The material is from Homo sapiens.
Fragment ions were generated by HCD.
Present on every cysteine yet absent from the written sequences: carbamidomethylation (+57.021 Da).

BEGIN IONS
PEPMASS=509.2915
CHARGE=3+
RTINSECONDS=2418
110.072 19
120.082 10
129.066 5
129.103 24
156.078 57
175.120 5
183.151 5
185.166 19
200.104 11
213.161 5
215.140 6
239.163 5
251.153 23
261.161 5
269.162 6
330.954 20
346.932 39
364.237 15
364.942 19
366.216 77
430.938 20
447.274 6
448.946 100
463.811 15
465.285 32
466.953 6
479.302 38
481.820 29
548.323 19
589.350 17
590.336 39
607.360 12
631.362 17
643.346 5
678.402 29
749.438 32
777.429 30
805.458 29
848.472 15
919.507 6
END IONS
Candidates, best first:
#1 LHLTPSQAAQLPLH (prob. 0.99)
Modified residues: none
Precursor error: +7.5 ppm
Matched intensity: 54%
Bond coverage: 10 of 13
Organism: Homo sapiens
Precursor neutral mass: 1524.853 Da
Order not fixed by the main ion series: L1-H2, P5-Q7
Peak assignments: {"156.078": "y1", "269.162": "y2", "366.216": "y3", "479.302": "y4", "607.360": "y5", "678.402": "y6", "749.438": "y7", "251.153": "b2", "364.237": "b3", "465.285": "b4", "777.429": "b7", "848.472": "b8", "919.507": "b9", "590.336": "y5-NH3", "447.274": "b4-H2O", "631.362": "b6-H2O", "200.104": "int. QA", "215.140": "int. LT", "110.072": "imm(H)"}